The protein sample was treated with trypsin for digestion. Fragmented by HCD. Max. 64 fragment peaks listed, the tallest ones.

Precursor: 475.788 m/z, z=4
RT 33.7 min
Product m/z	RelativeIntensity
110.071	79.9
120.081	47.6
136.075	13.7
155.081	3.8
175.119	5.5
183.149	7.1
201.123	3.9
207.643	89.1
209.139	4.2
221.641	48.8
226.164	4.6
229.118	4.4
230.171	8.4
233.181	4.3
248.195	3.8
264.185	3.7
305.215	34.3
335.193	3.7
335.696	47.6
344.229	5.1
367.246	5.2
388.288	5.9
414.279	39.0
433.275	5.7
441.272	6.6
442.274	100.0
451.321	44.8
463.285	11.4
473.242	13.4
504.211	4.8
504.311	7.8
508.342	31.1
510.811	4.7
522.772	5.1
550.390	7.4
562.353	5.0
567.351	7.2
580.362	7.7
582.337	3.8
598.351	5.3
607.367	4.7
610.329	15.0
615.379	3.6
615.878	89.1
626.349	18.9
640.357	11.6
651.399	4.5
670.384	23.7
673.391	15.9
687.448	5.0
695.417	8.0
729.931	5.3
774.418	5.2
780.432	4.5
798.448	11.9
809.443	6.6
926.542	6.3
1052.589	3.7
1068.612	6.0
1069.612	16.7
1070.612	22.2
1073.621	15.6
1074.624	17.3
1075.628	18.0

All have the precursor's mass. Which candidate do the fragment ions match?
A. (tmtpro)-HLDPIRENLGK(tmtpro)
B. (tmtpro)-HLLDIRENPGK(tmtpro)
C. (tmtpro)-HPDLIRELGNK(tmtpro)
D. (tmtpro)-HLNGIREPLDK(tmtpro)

A, i.e. (tmtpro)-HLDPIRENLGK(tmtpro). Match counts for b and y ions: 13 for A, 7 for B, 7 for C and 6 for D.

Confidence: very strong
Fragment assignments: {"y1 +K(tmtpro)": 451.321, "y1^2+": 226.164, "y2 +G": 508.342, "y6^2+": 510.811, "y7^2+ +I": 567.351, "y8^2+ +P": 615.878, "y9^2+ +D": 673.391, "y10^2+ +L": 729.931, "b1 +(tmtpro)-H": 442.274, "b1^2+": 221.641, "b3 +LD": 670.384, "b3^2+": 335.696, "b8^2+": 640.357, "y8-NH3^2+": 607.367, "a1": 414.279, "int(LD-CO)": 201.123, "int(LD)": 229.118, "int(PIR)": 367.246, "int(PIREN)": 610.329, "imm(H)": 110.071, "intact tag": 305.215}